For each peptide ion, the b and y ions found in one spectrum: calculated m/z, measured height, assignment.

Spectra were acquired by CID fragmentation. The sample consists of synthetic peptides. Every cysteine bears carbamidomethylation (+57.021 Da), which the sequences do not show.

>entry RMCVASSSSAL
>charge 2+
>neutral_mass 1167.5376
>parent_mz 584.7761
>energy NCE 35
m/z              rel. int. (%)    Annotation
==================================================
203.139          9                y2
290.171          6                y3
377.203          6                y4
396.678          3                b7²⁺
440.194          6                b8²⁺
448.180          6                b3
464.235          15               y5
483.710          15               b9²⁺
519.229          100              b10²⁺
547.248          15               b4
551.267          18               y6
618.285          30               b5
622.304          9                y7
705.317          18               b6
792.349          12               b7
879.381          12               b8
966.413          24               b9
1037.450         15               b10

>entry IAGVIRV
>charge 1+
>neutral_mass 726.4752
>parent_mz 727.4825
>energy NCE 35
m/z              rel. int. (%)    Annotation
==================================================
242.150          9                b3
274.187          4                y2
341.218          41               b4
387.271          5                y3
454.302          11               b5
486.340          1                y4
543.361          9                y5
610.404          100              b6
614.398          8                y6

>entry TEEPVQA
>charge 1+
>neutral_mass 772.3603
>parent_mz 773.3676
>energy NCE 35
m/z              rel. int. (%)    Annotation
==================================================
231.098          2                b2
317.182          2                y3
360.140          1                b3
414.235          100              y4
457.193          1                b4
543.277          27               y5
556.261          30               b5
684.320          75               b6

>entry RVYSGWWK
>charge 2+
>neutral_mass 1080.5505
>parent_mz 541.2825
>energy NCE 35
m/z              rel. int. (%)    Annotation
==================================================
256.177          1                b2
333.192          28               y2
375.190          3                b6²⁺
419.240          5                b3
468.230          5                b7²⁺
506.272          4                b4
519.271          7                y3
563.294          11               b5
576.293          2                y4
663.325          4                y5
749.373          100              b6
826.388          4                y6
925.457          5                y7
935.452          72               b7

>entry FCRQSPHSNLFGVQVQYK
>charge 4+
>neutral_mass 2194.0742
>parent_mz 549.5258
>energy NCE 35
m/z              rel. int. (%)    Annotation
==================================================
269.155          1                y4²⁺
310.176          4                y2
333.184          9                y5²⁺
382.719          7                y6²⁺
409.861          1                b10³⁺
411.229          9                y7²⁺
438.235          7                y3
458.884          5                b11³⁺
477.891          20               b12³⁺
484.764          4                y8²⁺
510.914          34               b13³⁺
535.279          2                y14³⁺
537.303          27               y4
541.306          1                y9²⁺
557.746          1                b9²⁺
586.623          8                b15³⁺
614.288          41               b10²⁺
629.309          2                b16³⁺
629.999          1                y16³⁺
665.362          50               y5
683.664          7                b17³⁺
687.822          25               b11²⁺
716.333          100              b12²⁺
764.430          2                y6
765.867          26               b13²⁺
821.452          16               y7
829.896          11               b14²⁺

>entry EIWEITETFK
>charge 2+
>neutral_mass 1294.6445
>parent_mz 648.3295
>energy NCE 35
m/z              rel. int. (%)    Annotation
==================================================
243.134          6                b2
294.181          3                y2
395.229          9                y3
429.213          7                b3
524.271          27               y4
527.266          27               y8²⁺
558.256          10               b4
583.808          3                y9²⁺
625.319          100              y5
671.340          6                b5
738.403          47               y6
772.388          5                b6
867.446          26               y7
901.430          2                b7
1002.478         1                b8
1053.525         34               y8
1149.546         2                b9
1166.609         2                y9